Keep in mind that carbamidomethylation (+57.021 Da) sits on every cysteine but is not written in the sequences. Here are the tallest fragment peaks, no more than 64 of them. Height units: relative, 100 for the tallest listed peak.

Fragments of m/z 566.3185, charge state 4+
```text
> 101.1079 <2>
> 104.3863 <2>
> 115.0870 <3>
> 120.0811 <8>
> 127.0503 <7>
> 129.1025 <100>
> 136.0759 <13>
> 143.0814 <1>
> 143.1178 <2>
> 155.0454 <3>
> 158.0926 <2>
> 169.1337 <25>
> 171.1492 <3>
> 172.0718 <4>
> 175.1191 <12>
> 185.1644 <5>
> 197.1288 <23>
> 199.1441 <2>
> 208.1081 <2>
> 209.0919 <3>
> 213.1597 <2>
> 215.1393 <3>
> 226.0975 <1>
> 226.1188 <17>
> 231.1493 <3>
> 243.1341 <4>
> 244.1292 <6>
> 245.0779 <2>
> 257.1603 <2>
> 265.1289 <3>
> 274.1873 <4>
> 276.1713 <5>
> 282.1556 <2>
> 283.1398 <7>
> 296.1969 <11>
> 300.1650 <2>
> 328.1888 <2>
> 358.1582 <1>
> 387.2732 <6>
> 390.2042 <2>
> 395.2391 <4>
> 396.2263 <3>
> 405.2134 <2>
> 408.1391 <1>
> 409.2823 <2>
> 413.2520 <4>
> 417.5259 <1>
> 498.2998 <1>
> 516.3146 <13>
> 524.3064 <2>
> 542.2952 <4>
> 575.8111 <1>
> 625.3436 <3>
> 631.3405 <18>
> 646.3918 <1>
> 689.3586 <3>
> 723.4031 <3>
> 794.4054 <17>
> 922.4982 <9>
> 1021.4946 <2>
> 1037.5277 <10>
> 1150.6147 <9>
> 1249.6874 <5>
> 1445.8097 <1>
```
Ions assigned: internal-PV-CO (169.1337), internal-PV (197.1288), y(5) (631.3405), y(6) (794.4054), y(4) (516.3146), Y immonium (136.0759), y(1) (175.1191), internal-PVV (296.1969), y(8) (1037.5277), y(9) (1150.6147), y(7) (922.4982), F immonium (120.0811), b(3)-NH3 (283.1398), internal-DK (244.1292), y(3) (387.2732), internal-FK (276.1713), internal-VI-CO (185.1644), y(10) (1249.6874), b(4) (413.2520), b(5) (542.2952), y(2) (274.1873), b(4)-H2O (395.2391), b(2) (172.0718), internal-IE (243.1341), internal-VV-CO (171.1492), y(10)^2+ (625.3436), b(2)-NH3 (155.0454), internal-IE-CO (215.1393), y(12)^2+ (723.4031), b(4)-NH3 (396.2263), b(6) (689.3586), b(3)-H2O (282.1556), b(3) (300.1650), internal-VV (199.1441), K immonium (101.1079), y(2)-NH3 (257.1603), y(1)-NH3 (158.0926), internal-DE (245.0779), internal-PVVID (524.3064), internal-VI (213.1597), internal-EFK (405.2134), internal-IEF (390.2042), internal-PVVI (409.2823), internal-VID (328.1888), internal-DEI (358.1582), y(4)-H2O (498.2998), internal-YDE (408.1391), y(9)^2+ (575.8111), y(12) (1445.8097)
Call: GNKIEFKPVVIDKYDEIVR
Confidence: 99%
Modified residues: none; Theoretical neutral mass: 2261.2420 Da; Mass error: +1.3 ppm; Matched intensity: 65%; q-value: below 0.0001; Organism: Bordetella bronchiseptica; Neutral mass: 2261.245 Da; Order not shown by the fragments: G1-N2, P8-V9

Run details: The sample derives from Bordetella bronchiseptica. The sample: material: cells; medium: Stainer-Scholte medium. Digested with trypsin. Instrument = Q Exactive.